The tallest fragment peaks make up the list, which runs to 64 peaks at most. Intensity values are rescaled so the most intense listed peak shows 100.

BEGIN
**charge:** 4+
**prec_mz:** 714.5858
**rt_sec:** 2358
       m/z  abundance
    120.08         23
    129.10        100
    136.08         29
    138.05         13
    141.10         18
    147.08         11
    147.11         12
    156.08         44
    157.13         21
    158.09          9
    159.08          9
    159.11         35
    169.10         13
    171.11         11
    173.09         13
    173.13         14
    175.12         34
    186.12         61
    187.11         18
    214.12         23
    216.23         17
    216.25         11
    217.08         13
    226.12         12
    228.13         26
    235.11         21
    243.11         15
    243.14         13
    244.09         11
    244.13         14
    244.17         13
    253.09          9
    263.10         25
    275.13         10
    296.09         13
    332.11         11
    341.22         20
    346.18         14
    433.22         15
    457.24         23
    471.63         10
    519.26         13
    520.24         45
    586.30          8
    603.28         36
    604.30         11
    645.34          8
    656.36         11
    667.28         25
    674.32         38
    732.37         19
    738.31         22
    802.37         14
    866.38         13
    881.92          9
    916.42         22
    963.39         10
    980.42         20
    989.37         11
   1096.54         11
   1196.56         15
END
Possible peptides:
1. NVKDFGAKGDGVTDDTAAINQAM(+15.99)SSGNR - 0.99
PTMs: oxidation on M23; Elemental formula: C115H187N37O46S; Error: -0.4 ppm; Matched intensity: 46%; Backbone bonds with an ion: 14 of 27; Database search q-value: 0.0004
Fragment assignments: imm(F) (120.08); y1-NH3 (158.09); y1 (175.12); a2 (186.12); b2 (214.12); internal TAA-H2O (226.12); internal TAA (244.13); internal TDD (332.11); y3 (346.18); y4 (433.22); b4 (457.24); y5 (520.24); b5-H2O (586.30); y6-CH4SO (603.28); b5 (604.30); b13^2+ (645.34); y6 (667.28); y7-CH4SO (674.32); b7 (732.37); y7 (738.31); b16-NH3^2+ (802.37); y8 (866.38); b18^2+ (881.92); y9-CH4SO (916.42); y9-NH3 (963.39); y9 (980.42)

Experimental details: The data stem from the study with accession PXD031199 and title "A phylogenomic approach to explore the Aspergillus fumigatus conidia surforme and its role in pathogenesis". Trypsin shaving of 1e9 conidia for 5 min at 37 C, filtered, acidified, dried; nanoLC (C18, 90 min gradient) on Q Exactive HF, Top15 DDA, positive mode. Conditions of this sample: material: conidial surface peptides (trypsin shaving); medium: potato dextrose agar. The digest was prepared with trypsin. Analysis was carried out on Q Exactive HF.